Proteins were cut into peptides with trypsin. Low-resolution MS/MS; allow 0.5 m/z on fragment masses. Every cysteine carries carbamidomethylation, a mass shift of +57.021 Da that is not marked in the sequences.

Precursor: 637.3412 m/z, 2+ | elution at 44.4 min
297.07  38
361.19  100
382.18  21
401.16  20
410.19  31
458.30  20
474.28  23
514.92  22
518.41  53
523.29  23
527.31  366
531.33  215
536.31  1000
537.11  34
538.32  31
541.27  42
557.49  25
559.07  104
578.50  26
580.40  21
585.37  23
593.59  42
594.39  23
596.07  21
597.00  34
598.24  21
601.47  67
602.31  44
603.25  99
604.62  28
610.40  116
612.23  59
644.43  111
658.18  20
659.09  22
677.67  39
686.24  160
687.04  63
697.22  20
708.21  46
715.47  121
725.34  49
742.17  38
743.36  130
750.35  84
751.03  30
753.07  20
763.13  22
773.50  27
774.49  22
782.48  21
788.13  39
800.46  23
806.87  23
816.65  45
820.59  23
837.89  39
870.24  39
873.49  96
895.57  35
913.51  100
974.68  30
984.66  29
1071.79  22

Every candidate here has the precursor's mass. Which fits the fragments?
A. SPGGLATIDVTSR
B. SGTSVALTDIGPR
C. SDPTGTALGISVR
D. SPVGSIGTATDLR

C, sequence SDPTGTALGISVR. In terms of matched b and y ions, the counts are 2 for A, 4 for B, 17 for C and 3 for D.

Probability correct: 99%
Peak identities: 361.19 [y3] | 401.16 [b4] | 458.30 [b5] | 474.28 [y4] | 527.31 [y11-H2O++] | 531.33 [y5] | 536.31 [y11++] | 541.27 [b6-H2O] | 612.23 [b7-H2O] | 644.43 [y6] | 715.47 [y7] | 725.34 [b8-H2O] | 743.36 [b8] | 800.46 [b9] | 873.49 [y9] | 913.51 [b10]